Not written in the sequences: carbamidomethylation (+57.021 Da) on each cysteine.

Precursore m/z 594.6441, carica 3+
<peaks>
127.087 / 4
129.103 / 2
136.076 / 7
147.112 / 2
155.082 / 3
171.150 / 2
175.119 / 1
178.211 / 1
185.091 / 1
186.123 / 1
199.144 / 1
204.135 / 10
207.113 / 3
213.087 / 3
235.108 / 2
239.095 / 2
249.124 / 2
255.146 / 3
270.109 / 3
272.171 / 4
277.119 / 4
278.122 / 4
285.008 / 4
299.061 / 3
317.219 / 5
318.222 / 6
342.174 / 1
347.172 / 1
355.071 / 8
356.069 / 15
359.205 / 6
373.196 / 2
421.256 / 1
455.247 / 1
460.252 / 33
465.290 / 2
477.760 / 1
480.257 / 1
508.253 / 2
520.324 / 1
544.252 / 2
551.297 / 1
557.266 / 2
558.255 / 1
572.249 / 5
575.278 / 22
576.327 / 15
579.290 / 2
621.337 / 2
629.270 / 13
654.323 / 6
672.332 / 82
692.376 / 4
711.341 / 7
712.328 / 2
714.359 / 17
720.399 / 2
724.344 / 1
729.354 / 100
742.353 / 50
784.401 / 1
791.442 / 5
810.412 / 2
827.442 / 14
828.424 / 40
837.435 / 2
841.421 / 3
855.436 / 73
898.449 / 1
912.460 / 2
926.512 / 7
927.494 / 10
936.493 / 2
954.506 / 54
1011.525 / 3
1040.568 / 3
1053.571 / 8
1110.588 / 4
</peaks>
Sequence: YAAEHGIIVVGPDTSPR (99%)
PTMs: none | Elemental formula: C79H124N22O25 | Theoretical neutral mass: 1780.9108 Da | Error: -0.2 ppm | Cleavages seen: 13 of 16 | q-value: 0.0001 | From protein: S-formylglutathione hydrolase (LOC113492641, A0A7E5VCK3) | Position in protein: 104-120 | Protein's organism: Trichoplusia ni | Neutral mass: 1780.910 Da
Ions assigned: internal GP-28 127.087, imm Y 136.076, internal GP 155.082, internal VV-28 171.150, y1 175.119, internal SP 185.091, internal VV 199.144, a2 207.113, internal PD 213.087, b2 235.108, y2-17 255.146, internal GPD 270.109, y2 272.171, y3-17 342.174, y3 359.205, internal HGII 421.256, y9-18^2+ 455.247, y4 460.252, b9^2+ 477.760, a5 544.252, y5-18 557.266, y5-17 558.255, b5 572.249, y5 575.278, b6 629.270, y6-18 654.323, y6 672.332, y7-18 711.341, y7-17 712.328, a7 714.359, b7-18 724.344, y7 729.354, b7 742.353, y8-18 810.412, a8 827.442, y8 828.424, b8-18 837.435, b8 855.436, a9 926.512, y9 927.494, b9-18 936.493, b9 954.506, y10 1040.568, b10 1053.571, b11 1110.588

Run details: Organisms in this study: Spodoptera frugiperda and Trichoplusia ni. Recorded for this sample: strain: High Five; material: cells; extract: tryptic peptides, high pH reversed-phase prefractionated; method: MaxQuant Andromeda peak list, HCD FTMS. Proteins were digested with trypsin. Where isotope peaks gave a fragment's charge, it was converted to its singly charged m/z.